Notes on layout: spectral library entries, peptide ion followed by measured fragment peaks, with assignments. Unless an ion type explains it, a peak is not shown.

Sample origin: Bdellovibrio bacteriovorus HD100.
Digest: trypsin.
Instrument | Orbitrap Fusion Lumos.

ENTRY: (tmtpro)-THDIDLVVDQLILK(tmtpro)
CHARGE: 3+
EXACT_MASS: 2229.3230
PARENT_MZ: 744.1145
329.677,109 [b3^2+];
443.732,1000 [b5^2+];
451.319,276 [y1];
500.274,578 [b6^2+];
549.808,274 [b7^2+];
564.403,378 [y2];
599.341,65 [b8^2+];
656.855,156 [b9^2+];
677.487,221 [y3];
886.457,91 [b5];
999.538,66 [b6];
1098.609,62 [b7]
Match confidence: firm

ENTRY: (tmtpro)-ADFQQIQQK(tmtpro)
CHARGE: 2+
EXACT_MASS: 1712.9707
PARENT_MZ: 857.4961
451.320,997 [y1];
491.280,1000 [b2];
579.376,591 [y2];
638.346,391 [b3];
707.436,719 [y3];
766.404,706 [b4];
820.521,358 [y4];
894.469,939 [b5];
948.576,478 [y5];
1007.553,752 [b6];
1135.619,464 [b7]
Match confidence: firm

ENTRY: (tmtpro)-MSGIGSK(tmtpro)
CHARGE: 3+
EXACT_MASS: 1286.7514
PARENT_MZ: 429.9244
269.681,99 [y2^2+];
289.185,124 [y3-18^2+];
305.213,134 [whole tag];
408.259,56 [a1];
436.257,151 [b1];
451.320,505 [y1];
505.276,49 [b2-18];
523.288,216 [b2];
538.351,144 [y2];
552.312,111 [a3];
562.298,138 [b3-18];
577.361,119 [y3-18];
580.308,1000 [b3];
595.373,347 [y3];
665.398,117 [a4];
693.392,96 [b4];
750.414,46 [b5]
Match confidence: firm

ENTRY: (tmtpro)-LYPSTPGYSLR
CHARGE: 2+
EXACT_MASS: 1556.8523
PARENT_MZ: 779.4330
288.202,201 [y2];
305.214,270 [whole tag];
375.235,69 [y3];
390.304,332 [a1];
418.298,855 [b1];
553.367,146 [a2];
581.362,510 [b2];
675.347,133 [y6-17];
692.370,269 [y6];
765.447,68 [b4];
770.427,74 [prec-18^2+];
776.395,62 [y7-17];
793.425,86 [y7];
848.486,69 [b5-18];
866.495,147 [b5];
880.454,92 [y8];
960.481,79 [y9-17];
977.503,1000 [y9];
1140.565,685 [y10]
Match confidence: firm

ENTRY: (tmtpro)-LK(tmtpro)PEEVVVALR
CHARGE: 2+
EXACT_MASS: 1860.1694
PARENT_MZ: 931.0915
305.214,289 [whole tag];
359.237,135 [y3];
390.302,139 [a1];
418.298,438 [b1];
557.373,122 [y5];
652.909,441 [b6^2+];
656.442,257 [y6];
702.437,642 [b7^2+];
722.442,195 [y10^2+];
751.974,390 [b8^2+];
785.484,224 [y7];
787.494,481 [b9^2+];
822.603,161 [a2];
850.600,727 [b2];
922.088,116 [prec-18^2+];
922.576,235 [prec-17^2+];
1011.580,1000 [y9];
1076.693,108 [b4];
1205.733,172 [b5];
1403.873,111 [b7];
1443.883,448 [y10];
1556.962,192 [b9-17]
Match confidence: firm

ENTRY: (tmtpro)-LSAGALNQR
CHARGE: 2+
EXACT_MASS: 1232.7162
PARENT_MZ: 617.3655
305.215,381 [whole tag];
390.304,312 [a1];
400.194,500 [y3-17];
418.299,500 [b1];
505.333,237 [b2];
548.374,494 [a3];
608.363,216 [prec-18^2+];
633.390,380 [b4];
658.363,287 [y6];
676.432,199 [a5];
704.427,948 [b5];
729.400,273 [y7];
799.407,231 [y8-17];
816.429,1000 [y8];
817.510,429 [b6]
Match confidence: firm